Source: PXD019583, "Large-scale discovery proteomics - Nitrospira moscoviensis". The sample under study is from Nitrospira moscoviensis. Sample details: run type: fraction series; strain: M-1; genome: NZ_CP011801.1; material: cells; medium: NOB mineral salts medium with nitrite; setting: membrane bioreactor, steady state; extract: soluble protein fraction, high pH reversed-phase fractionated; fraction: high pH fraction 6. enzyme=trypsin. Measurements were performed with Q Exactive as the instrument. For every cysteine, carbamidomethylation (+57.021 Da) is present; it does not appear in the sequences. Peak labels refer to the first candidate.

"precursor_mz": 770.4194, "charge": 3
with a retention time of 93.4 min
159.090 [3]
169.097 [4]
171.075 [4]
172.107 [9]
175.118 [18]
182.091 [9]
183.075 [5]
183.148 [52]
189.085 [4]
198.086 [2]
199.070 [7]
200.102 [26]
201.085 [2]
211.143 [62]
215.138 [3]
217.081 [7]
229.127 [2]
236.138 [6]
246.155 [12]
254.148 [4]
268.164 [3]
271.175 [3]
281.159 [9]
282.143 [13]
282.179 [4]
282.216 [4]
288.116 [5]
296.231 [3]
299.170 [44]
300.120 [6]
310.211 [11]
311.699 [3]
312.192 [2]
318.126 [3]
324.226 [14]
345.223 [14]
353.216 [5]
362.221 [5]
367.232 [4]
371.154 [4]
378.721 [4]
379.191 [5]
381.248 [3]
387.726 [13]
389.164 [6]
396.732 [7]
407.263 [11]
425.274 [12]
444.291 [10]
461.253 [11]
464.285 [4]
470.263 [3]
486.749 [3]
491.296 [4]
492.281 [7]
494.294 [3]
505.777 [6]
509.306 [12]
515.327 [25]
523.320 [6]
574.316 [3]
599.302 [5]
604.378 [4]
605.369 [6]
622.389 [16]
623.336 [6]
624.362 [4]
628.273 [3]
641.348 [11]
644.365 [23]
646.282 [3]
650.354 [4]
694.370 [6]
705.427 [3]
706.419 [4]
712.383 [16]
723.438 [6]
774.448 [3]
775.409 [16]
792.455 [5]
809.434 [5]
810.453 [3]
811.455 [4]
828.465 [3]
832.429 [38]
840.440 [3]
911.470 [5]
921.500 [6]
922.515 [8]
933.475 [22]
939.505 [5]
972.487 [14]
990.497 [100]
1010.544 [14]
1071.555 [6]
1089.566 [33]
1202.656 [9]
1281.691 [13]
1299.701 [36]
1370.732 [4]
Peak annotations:
- AP internal, 169.10
- TS-18 internal, 171.08
- a2, 172.11
- y1, 175.12
- b2-18, 182.09
- b2-17, 183.08
- PL-28 internal, 183.15
- TS internal, 189.09
- SE-18 internal, 199.07
- b2, 200.10
- EA internal, 201.09
- PL internal, 211.14
- IT internal, 215.14
- SE internal, 217.08
- y2-17, 229.13
- y2, 246.16
- AVP internal, 268.16
- a3, 271.18
- b3-18, 281.16
- b3-17, 282.14
- APL internal, 282.18
- SEA internal, 288.12
- b3, 299.17
- TSE-18 internal, 300.12
- VPL internal, 310.21
- TSE internal, 318.13
- PLI internal, 324.23
- y3, 345.22
- PLVG internal, 367.23
- b4-17, 379.19
- AVPL internal, 381.25
- TSEA internal, 389.16
- PLIT internal, 425.27
- y4, 444.29
- y10-18^2, 486.75
- b5-18, 491.30
- b5-17, 492.28
- b5, 509.31
- y5, 515.33
- b6-18, 604.38
- b6, 622.39
- y13-18^2, 641.35
- y6, 644.37
- y13^2, 650.35
- b7-18, 705.43
- b7, 723.44
- y7, 775.41
- b8-18, 792.46
- y8, 832.43
- b9-18, 921.50
- y9, 933.48
- b9, 939.51
- y10-18, 972.49
- y10, 990.50
- b10, 1010.54
- y11-18, 1071.56
- y11, 1089.57
- y12, 1202.66
- y13-18, 1281.69
- y13, 1299.70
- y14, 1370.73
Best hit: QAVPLITSEAPLVGTGMEAVVAR (0.99)
Matched intensity: 81%
Bond coverage: 19 of 22
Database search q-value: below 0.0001
Observed mass: 2308.236 Da